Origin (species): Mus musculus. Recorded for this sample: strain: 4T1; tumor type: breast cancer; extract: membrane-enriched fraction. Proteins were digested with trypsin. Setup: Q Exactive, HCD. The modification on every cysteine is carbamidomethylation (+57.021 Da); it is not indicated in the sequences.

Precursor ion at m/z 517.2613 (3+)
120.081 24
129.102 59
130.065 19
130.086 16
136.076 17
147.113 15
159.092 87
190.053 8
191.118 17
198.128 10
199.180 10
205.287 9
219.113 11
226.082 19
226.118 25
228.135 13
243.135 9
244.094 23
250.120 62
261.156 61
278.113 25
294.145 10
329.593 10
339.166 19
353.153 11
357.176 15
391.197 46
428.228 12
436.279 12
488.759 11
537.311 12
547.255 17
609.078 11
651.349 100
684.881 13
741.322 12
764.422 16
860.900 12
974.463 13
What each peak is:
ion	m/z
y1 +K	147.113
y2 +N	261.156
y4 +YL	537.311
y5 +N	651.349
y6 +L	764.422
b2 +EN	244.094
b3 +L	357.176
y1-H2O	129.102
y1-NH3	130.086
b2-H2O	226.082
b3-H2O	339.166
int NL	228.135
int LE	243.135
int NY-CO	250.120
int NY	278.113
int LNY	391.197
imm(Y)	136.076
imm(W)	159.092
What it could be:
1. ENLENWLNYLNK, probability 99%
Formula: C70H104N18O22 | Mass error: +3.1 ppm | Explained intensity: 69% | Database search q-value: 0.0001 | Organism: Mus musculus | Residues whose order the peaks leave open: E1-N2, E4-W6, Y9-L10